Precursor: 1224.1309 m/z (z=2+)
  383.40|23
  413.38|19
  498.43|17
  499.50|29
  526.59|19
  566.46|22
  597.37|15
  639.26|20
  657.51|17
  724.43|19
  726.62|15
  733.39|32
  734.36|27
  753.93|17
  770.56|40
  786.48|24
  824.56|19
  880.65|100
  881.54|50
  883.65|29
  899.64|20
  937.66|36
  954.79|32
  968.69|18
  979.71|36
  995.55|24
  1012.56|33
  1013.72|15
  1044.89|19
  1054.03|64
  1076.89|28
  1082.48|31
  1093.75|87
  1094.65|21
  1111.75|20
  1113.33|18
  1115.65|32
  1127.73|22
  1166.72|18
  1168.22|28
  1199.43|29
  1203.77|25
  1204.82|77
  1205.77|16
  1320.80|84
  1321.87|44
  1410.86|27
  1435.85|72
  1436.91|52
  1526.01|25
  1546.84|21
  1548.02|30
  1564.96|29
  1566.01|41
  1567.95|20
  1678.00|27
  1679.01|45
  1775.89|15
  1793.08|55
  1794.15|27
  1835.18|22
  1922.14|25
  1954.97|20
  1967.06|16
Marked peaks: y3 +DLK[+8.0142] 383.40, y6 +HNV 733.39, y7 +F 880.65, y8 +V 979.71, y9 +N 1093.75, y11 +VQ 1320.80, y12 +D 1435.85, y13 +E 1564.96, y14 +L 1678.00, y15 +D 1793.08, y16 +E 1922.14, y18(2+) +AL 1054.03, b4 413.38, b5 +L 526.59, b7 +ED 770.56, b8 +L 883.65, b9 +E 1012.56, b10 +D 1127.73, b14 1567.95, y10-18 1203.77, y13-18 1546.84, y18-18(2+) 1044.89, a5 498.43, y7 M+1 881.54, b9 M+1 1013.72, y9 M+1 1094.65, y11 M+1 1321.87, y12 M+1 1436.91, y15 M+1 1794.15
Best candidate: LIDALEDLEDVQNVFHNVDLK[+8.0142] 0.99
Mods: a heavy SILAC label on K21; Formula: C102[13C]6H171N25[15N]2O37; Mass error: +0.1 ppm; Cleavages seen: 13 of 20; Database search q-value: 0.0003; Protein: Probable transcriptional regulatory protein NWMN_0638 (NWMN_0638, A6QEX8); Residues: 218-238; Protein's organism: Staphylococcus aureus; Precursor neutral mass: 2446.247 Da; Order not shown by the fragments: L1-D3, V11-Q12, H16-V18, D19-K21

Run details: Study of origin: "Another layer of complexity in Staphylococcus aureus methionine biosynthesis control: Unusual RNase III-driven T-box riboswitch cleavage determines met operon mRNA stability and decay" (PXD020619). The material is from Staphylococcus aureus subsp. aureus str. Newman. Sample conditions: strain: Newman; material: cells; medium: chemically defined medium without methionine; treatment: methionine addition after methionine deprivation; dose: 10 mM methionine. The peptides result from digestion with trypsin. Fragment masses are of low resolution, good to about 0.5 m/z.